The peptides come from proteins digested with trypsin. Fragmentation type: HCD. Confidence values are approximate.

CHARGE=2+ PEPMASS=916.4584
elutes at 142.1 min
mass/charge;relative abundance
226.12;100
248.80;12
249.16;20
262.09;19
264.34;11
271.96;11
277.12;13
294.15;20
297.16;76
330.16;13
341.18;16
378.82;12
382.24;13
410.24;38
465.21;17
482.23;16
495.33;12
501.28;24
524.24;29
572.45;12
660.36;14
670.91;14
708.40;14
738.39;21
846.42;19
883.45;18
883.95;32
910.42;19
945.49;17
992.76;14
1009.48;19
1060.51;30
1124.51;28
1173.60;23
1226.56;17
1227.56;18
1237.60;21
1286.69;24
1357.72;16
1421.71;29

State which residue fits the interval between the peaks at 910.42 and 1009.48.
Gap 99.06: valine (V), residue mass 99.07.

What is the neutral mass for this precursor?
M = (m/z − 1.00728) × 2 = 1830.902 Da.

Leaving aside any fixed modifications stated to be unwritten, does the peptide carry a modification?
Yes, record oxidation on M16.

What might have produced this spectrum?
- NAPQALIDVADTVTEM[Oxidation]K (confidence 99%)

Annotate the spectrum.
y2 (294.15); y4 (524.24); y8 (910.42); y9 (1009.48); y10 (1124.51); y11 (1237.60); y13 (1421.71); b5 (482.23); b7 (708.40); y2-NH3 (277.12); y6-CH4SO (660.36); y8-CH4SO (846.42); y9-CH4SO (945.49); y10-CH4SO (1060.51); y11-CH4SO (1173.60); y12-CH4SO (1286.69); y13-CH4SO (1357.72); b5-NH3 (465.21); APQ internal (297.16); VTE internal (330.16); PQAL internal (410.24)

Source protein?
corrinoid adenosyltransferase (btuR, Q8KDV3), residues 140 to 156.